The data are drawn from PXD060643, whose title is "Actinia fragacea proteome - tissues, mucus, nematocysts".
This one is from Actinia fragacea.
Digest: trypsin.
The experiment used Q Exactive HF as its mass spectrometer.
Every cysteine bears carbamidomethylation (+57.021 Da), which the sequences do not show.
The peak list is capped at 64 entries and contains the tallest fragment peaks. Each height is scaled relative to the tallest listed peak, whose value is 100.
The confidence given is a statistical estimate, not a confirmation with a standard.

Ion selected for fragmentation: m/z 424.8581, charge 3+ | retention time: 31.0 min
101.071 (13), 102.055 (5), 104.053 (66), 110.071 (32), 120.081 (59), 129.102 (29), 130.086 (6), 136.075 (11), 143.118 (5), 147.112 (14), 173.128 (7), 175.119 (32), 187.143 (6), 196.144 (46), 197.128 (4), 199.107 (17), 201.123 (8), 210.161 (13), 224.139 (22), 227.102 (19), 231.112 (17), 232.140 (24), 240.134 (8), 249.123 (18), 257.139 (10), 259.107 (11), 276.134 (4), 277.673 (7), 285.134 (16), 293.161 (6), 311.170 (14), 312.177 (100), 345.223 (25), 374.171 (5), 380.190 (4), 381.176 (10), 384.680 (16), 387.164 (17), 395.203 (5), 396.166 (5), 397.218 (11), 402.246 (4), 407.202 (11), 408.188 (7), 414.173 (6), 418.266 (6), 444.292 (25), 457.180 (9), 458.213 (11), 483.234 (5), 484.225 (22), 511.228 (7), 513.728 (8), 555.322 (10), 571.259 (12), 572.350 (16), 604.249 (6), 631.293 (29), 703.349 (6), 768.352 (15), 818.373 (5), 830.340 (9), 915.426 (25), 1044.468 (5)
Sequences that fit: {"MPEFHFGDHR": 0.99}
Modifications: none | Chemical formula: C57H77N17O15S | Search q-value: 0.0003 | Measured neutral mass: 1271.552 Da | Residues whose order the peaks leave open: G7-D8
Marked peaks:
175.12 → y1+
312.18 → y2+
484.23 → y4+
631.29 → y5+
768.35 → y6+
384.68 → y6++
915.43 → y7+
458.21 → y7++
1044.47 → y8+
571.26 → y9++
381.18 → y9+++
513.73 → y8-H2O++
199.11 → int. PE-CO
227.10 → int. PE
257.14 → int. FH-CO
285.13 → int. FH
374.17 → int. PEF
396.17 → int. EFH-H2O
414.17 → int. EFH
457.18 → int. HFGD
511.23 → int. PEFH
102.06 → immonium E
104.05 → immonium M
110.07 → immonium H
120.08 → immonium F